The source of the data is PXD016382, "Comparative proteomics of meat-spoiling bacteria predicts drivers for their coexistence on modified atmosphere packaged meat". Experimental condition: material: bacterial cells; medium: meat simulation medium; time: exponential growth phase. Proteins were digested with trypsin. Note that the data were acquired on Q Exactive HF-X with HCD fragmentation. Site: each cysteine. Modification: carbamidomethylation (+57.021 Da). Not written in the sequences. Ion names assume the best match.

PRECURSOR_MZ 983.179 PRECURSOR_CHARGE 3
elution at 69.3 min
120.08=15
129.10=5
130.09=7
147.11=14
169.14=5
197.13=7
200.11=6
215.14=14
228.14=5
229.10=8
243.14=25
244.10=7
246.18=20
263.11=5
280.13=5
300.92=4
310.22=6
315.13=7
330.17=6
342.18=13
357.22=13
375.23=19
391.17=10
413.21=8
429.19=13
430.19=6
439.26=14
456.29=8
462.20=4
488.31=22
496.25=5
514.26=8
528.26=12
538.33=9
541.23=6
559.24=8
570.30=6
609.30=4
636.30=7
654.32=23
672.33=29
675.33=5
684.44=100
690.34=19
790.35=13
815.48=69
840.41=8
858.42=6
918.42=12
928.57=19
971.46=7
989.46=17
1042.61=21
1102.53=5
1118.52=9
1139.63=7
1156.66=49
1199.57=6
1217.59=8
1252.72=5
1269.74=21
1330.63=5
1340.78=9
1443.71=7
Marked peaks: 147.11 y1 +K, 246.18 y2 +V, 375.23 y3 +E, 488.31 y4 +L, 684.44 y6 +PV, 815.48 y7 +M, 928.57 y8 +I, 1042.61 y9 +N, 1156.66 y10 +N, 1269.74 y11 +I, 1340.78 y12 +A, 243.14 b2 +IE, 330.17 b3 +S, 690.34 b7, 858.42 b9 +PA, 1118.52 b11 +ME, 1217.59 b12 +V, 129.10 y1-H2O, 130.09 y1-NH3, 357.22 y3-H2O, 1139.63 y10-NH3, 1252.72 y11-NH3, 413.21 b4-H2O, 514.26 b5-H2O, 672.33 b7-H2O, 971.46 b10-H2O, 1199.57 b12-H2O, 215.14 a2, 169.14 int(PV-CO), 197.13 int(PV), 200.11 int(QA), 228.14 int(IN), 229.10 int(NN), 244.10 int(DQ), 263.11 int(FD), 310.22 int(PVL), 315.13 int(DQA), 342.18 int(INN), 391.17 int(FDQ), 429.19 int(PAME), 439.26 int(PVLE), 462.20 int(FDQA), 528.26 int(PAMEV), 538.33 int(PVLEV), 675.33 int(PAMEVF), 120.08 imm. F
Ranked matches:
  IESTTGTPAMEVFDQAINNIMPVLEVK (confidence 99%)
Modified residues: none | Molecular formula: C129H211N31O43S2 | Explained intensity: 82% | Bond coverage: 17 of 26 | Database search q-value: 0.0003 | Residues the ladder does not order: I1-E2, T4-T7, P8-A9, M10-E11, F13-Q15, P22-V23